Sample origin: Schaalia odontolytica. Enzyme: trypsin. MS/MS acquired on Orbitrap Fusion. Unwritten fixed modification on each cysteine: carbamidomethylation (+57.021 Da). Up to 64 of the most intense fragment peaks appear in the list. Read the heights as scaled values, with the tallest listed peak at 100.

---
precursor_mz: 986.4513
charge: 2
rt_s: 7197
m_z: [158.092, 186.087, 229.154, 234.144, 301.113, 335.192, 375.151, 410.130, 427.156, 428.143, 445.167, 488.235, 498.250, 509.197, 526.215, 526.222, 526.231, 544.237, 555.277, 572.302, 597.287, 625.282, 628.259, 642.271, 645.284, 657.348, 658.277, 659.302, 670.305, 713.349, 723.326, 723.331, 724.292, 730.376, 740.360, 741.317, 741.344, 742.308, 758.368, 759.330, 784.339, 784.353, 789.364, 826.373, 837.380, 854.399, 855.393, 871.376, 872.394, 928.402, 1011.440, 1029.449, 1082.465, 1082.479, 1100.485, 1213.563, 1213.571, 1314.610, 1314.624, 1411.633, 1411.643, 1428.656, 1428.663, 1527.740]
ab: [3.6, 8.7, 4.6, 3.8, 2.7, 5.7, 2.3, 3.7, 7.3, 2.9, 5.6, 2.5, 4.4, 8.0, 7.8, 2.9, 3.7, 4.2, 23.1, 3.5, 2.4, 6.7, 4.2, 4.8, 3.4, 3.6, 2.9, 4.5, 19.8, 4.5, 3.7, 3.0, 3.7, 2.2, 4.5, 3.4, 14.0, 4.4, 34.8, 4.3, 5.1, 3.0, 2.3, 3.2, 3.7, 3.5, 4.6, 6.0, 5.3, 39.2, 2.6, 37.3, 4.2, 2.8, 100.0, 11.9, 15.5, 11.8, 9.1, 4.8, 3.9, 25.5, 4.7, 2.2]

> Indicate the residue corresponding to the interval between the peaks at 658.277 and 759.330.
The step is 101.053; threonine (T) has residue mass 101.048 and matches it.

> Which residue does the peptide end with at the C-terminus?
It is lysine (K).

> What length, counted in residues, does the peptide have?
Residue count: 20.

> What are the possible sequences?
- NADGSVNTIATGSNN[Deamidated]GYTSK | 0.99

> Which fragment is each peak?
y11 (1100.485); y9 (928.402); y10 (1029.449); y5 (555.277); y6 (670.305); y12 (1213.571); y13 (1314.624); b2 (186.087); b5-H2O (427.156); y8 (871.376); y3 (335.192); b5 (445.167); y14-NH3 (1411.633); y14 (1428.663); b9-NH3 (855.393); y4 (498.250); b8-NH3 (742.308); b8 (759.330); b6 (544.237); y2 (234.144); a2 (158.092); b9-H2O (854.399); b8-H2O (741.317); y7 (784.353); b5-NH3 (428.143); b6-H2O (526.222); b7 (658.277); y11-H2O (1082.479); b3 (301.113); y10-H2O (1011.440); y15 (1527.740)

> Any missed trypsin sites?
No missed sites.